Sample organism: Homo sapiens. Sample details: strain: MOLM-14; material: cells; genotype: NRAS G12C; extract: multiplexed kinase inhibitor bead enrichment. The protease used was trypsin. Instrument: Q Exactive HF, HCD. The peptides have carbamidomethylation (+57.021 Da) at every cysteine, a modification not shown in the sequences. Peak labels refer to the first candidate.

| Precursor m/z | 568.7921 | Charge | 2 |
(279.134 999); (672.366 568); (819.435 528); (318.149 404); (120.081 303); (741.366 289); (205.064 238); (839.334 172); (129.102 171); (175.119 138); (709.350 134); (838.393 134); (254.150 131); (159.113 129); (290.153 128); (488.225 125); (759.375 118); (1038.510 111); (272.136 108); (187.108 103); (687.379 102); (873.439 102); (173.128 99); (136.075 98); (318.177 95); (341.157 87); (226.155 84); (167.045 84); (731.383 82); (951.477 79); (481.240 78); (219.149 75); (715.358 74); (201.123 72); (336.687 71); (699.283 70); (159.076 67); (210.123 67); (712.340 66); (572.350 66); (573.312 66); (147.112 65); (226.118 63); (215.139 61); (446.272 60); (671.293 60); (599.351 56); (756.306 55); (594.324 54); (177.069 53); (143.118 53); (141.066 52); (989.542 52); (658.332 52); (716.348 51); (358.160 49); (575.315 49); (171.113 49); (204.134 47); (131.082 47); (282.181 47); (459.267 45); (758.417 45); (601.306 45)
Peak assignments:
- immonium F, 120.081
- b_2-CH4SO, 141.066
- y_1, 175.119
- a_2, 177.069
- b_2, 205.064
- b_3-CH4SO, 254.150
- a_3, 290.153
- b_3, 318.149
- y_6++, 336.687
- y_4, 446.272
- y_5, 575.315
- y_6, 672.366
- y_7, 819.435
- y_9, 989.542
Match: M(ox)GIFPESLAR [0.99]
Molecular formula: C50H81N13O15S
Theoretical neutral mass: 1135.5696 Da
Mass error: +0.1 ppm
Backbone bonds with an ion: 7 of 9
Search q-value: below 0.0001
Protein: Serine/threonine-protein kinase LATS1 (LATS1, O95835)
Protein positions: 797-806
Neutral mass: 1135.570 Da